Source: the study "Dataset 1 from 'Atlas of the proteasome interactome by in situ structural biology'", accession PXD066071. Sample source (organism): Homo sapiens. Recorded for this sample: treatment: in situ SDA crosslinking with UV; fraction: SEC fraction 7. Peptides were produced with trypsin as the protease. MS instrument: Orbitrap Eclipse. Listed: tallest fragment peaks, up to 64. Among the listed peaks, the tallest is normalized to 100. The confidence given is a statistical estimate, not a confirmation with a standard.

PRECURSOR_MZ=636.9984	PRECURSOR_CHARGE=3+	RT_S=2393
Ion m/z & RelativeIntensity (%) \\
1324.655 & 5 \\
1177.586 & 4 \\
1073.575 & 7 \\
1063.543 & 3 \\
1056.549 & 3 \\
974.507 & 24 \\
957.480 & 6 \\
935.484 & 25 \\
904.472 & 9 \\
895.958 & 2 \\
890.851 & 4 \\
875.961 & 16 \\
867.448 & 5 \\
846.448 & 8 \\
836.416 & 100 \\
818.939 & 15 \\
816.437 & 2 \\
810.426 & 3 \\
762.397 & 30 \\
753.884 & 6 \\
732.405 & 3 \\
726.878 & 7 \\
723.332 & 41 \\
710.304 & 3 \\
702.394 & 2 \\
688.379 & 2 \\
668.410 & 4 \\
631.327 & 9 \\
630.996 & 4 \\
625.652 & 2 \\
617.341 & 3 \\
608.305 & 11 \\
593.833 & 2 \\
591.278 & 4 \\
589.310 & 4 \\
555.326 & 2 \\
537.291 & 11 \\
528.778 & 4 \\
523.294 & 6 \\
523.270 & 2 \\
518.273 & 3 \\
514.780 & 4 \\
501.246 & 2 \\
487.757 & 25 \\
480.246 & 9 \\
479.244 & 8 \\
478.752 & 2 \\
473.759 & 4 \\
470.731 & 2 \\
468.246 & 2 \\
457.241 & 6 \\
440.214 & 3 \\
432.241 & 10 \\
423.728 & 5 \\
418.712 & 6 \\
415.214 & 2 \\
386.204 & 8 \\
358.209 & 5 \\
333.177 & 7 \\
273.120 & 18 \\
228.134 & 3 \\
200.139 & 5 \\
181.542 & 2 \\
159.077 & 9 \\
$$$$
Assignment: TGNLAKFNQVLDQFGEK [high, 99%]
Formula: C85H133N23O27
Error: -0.4 ppm
Share of listed intensity explained: 90%
Bonds covered: 14 of 16
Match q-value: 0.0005
From protein: 26S proteasome non-ATPase regulatory subunit 3 (PSMD3, O43242)
Precursor neutral mass: 1907.973 Da
Fragment annotation: y3 333.18; y4 480.25; y5 608.31; y6 723.33; y7 836.42; y7^2 418.71; y8 935.48; y8^2 468.25; y9 1063.54; y10 1177.59; y11 1324.66; y12^2 726.88; y13^2 762.40; y14^2 818.94; y15^2 875.96; y16^2 904.47; b2 159.08; b3 273.12; b4 386.20; b5 457.24; b7 732.41; b8 846.45; b8^2 423.73; b9 974.51; b9^2 487.76; b10 1073.58; b10^2 537.29; b11^2 593.83; y5-NH3 591.28; y9-H2O^2 523.27; y13-NH3^2 753.88; y14-NH3^2 810.43; y15-NH3^2 867.45; y16-NH3^2 895.96; b5-NH3 440.21; b8-NH3^2 415.21; b9-NH3 957.48; b9-H2O^2 478.75; b9-NH3^2 479.24; b10-NH3 1056.55; b10-NH3^2 528.78; a4 358.21; precursor-H2O^3 631.00; precursor-NH3^3 631.33; internal AK 200.14; internal NL 228.13; internal KFNQ 518.27